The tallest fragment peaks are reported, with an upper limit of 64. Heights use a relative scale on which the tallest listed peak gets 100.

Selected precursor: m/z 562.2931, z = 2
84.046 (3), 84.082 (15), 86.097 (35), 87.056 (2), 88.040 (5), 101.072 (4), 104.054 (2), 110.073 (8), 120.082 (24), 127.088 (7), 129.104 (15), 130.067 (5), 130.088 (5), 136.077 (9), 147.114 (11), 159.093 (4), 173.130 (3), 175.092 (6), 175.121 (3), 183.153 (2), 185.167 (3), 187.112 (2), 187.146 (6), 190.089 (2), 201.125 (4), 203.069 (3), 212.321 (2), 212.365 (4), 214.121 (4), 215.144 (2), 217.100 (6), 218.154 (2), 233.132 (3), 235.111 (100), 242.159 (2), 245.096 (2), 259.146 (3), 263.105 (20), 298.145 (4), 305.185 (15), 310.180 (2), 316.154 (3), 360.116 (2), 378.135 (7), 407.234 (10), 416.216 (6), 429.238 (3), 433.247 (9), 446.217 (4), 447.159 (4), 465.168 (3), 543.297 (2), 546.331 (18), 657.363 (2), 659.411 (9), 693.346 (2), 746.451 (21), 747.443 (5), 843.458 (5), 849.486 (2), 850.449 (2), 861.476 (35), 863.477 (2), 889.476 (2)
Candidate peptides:
1. DFDSLLQSAK [99%]
Modified residues: none
Chemical formula: C49H78N12O18
Calculated mass: 1122.5557 Da
Explained intensity: 76%
Protein match: Amino acid transporter heavy chain SLC3A2 (SLC3A2, P08195)
Neutral mass: 1122.572 Da
Residues whose order the peaks leave open: D1-F2
What each peak is:
84.046 3 immonium Q-NH3
84.082 15 immonium K-NH3
86.097 35 immonium L/I
87.056 2 ?
88.040 5 a1
101.072 4 immonium Q
104.054 2 ?
110.073 8 ?
120.082 24 immonium F
127.088 7 ?
129.104 15 y1-H2O
130.067 5 ?
130.088 5 y1-NH3
136.077 9 ?
147.114 11 y1
159.093 4 ?
173.130 3 ?
175.092 6 ?
175.121 3 ?
183.153 2 ?
185.167 3 ?
187.112 2 ?
187.146 6 ?
190.089 2 ?
201.125 4 y2-NH3
203.069 3 internal DS
212.321 2 ?
212.365 4 ?
214.121 4 ?
215.144 2 ?
217.100 6 ?
218.154 2 y2
233.132 3 ?
235.111 100 a2
242.159 2 ?
245.096 2 b2-H2O
259.146 3 ?
263.105 20 b2
298.145 4 internal DSL-H2O
305.185 15 y3
310.180 2 ?
316.154 3 internal DSL
360.116 2 ?
378.135 7 b3
407.234 10 ?
416.216 6 y4-NH3
429.238 3 internal DSLL
433.247 9 y4
446.217 4 ?
447.159 4 b4-H2O
465.168 3 b4
543.297 2 ?
546.331 18 y5
657.363 2 ?
659.411 9 y6
693.346 2 ?
746.451 21 y7
747.443 5 ?
843.458 5 y8-H2O
849.486 2 ?
850.449 2 ?
861.476 35 y8
863.477 2 ?
889.476 2 ?

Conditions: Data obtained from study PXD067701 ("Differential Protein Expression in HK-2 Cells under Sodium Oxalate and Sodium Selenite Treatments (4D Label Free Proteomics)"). The biological source of the sample is Homo sapiens. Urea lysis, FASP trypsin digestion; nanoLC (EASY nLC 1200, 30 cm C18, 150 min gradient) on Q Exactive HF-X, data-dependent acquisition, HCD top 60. The sample: strain: HK-2; material: cells. The protein sample was treated with trypsin for digestion. Precursor fragmentation: HCD.